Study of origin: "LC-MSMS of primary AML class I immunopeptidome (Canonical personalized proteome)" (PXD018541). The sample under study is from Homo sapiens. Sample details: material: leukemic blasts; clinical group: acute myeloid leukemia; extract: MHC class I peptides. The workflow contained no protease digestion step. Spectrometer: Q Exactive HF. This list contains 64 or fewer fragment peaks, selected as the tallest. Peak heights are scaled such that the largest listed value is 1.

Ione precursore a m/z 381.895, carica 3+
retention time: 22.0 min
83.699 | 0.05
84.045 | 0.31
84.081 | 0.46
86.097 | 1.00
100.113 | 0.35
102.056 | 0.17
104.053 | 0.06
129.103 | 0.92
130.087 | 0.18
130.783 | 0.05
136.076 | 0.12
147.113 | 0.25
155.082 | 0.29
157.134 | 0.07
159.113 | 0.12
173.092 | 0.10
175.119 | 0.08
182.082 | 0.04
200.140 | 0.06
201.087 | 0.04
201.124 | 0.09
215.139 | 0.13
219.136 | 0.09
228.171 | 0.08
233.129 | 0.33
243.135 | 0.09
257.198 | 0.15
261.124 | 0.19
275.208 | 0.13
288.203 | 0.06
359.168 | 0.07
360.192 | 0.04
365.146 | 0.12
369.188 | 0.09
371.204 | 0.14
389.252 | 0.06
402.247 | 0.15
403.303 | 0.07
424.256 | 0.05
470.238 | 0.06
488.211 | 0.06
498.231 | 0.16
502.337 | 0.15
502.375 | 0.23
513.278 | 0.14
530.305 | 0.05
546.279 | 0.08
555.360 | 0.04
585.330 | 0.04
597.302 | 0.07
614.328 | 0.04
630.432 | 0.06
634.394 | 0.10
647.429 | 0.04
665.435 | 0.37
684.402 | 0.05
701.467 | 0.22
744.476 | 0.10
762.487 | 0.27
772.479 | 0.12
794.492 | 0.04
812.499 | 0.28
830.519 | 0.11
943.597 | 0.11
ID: EALEAKINKK
Posterior probability: 99%
Elemental formula: C50H90N14O16
Theoretical neutral mass: 1142.6659 Da
Intensity explained: 48%
Bonds covered: 8 of 9
Source protein: Lysine-specific demethylase 5B (KDM5B, Q9UGL1)
Location: 764-773
Stretches of unproven order: E1-A2
Matched peaks:
imm E-18: 84.045
imm K-17: 84.081
imm L/I: 86.097
a1: 102.056
y1-18: 129.103
y1-17: 130.087
y1: 147.113
a2: 173.092
b2: 201.087
y2-18: 257.198
y2: 275.208
y3: 389.252
y4: 502.337
y5: 630.432
y6: 701.467
y7-18: 812.499
y7: 830.519
y8: 943.597